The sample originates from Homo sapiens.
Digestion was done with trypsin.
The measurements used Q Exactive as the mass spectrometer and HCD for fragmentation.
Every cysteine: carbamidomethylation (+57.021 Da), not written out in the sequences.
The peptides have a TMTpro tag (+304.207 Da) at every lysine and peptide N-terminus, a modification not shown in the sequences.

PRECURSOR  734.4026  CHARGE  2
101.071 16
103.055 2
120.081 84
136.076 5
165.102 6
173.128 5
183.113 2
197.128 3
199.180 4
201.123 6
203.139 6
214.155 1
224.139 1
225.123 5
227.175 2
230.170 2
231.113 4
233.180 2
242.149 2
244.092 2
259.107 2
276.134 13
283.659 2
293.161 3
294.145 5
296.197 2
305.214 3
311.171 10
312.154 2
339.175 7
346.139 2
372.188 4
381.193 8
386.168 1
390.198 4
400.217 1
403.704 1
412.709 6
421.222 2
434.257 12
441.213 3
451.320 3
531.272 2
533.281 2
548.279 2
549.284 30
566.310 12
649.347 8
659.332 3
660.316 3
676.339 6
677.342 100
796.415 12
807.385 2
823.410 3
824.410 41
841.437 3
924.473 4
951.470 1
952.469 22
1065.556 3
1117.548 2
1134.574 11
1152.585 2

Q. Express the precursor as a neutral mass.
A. 1466.791 Da, from (m/z − 1.00728) × 2.

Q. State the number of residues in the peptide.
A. Number of residues: 10.

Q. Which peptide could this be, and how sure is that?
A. EDQFQLSLLA (almost certain, 99%)

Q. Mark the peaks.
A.
203.139	y2+
434.257	b1+
549.284	b2+
677.342	b3+
824.410	b4+
952.469	b5+
1065.556	b6+
1152.585	b7+
531.272	b2-H2O+
659.332	b3-H2O+
660.316	b3-NH3+
807.385	b4-NH3+
1134.574	b7-H2O+
649.347	a3+
796.415	a4+
924.473	a5+
173.128	LS-CO internal
183.113	LS-H2O internal
199.180	LL-CO internal
201.123	LS internal
214.155	QL-CO internal
227.175	LL internal
242.149	QL internal
244.092	DQ internal
276.134	QF internal
101.071	imm(Q)
120.081	imm(F)
305.214	whole tag

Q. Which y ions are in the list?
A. y2.

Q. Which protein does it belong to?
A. Coatomer subunit beta (COPB1, P53618), residues 686 to 695.